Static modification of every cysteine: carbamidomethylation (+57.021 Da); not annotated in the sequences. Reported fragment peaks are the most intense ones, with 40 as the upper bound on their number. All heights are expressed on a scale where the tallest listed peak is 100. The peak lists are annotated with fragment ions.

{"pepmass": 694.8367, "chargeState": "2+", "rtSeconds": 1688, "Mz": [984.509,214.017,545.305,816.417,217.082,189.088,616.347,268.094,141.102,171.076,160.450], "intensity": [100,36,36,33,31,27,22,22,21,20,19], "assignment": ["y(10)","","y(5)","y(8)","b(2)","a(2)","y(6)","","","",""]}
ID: DTSTPAEAAPTTAR
Posterior probability: 90%
Elemental formula: C56H93N17O24
Mass error: +0.7 ppm
Matched intensity: 68%
Observed mass: 1387.659 Da

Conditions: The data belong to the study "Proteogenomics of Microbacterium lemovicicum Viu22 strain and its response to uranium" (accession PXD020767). The sample derives from Microbacterium sp. LEw-1055. Conditions of this sample: strain: Viu22. The proteins had been digested by trypsin. The spectra were recorded on Q Exactive HF.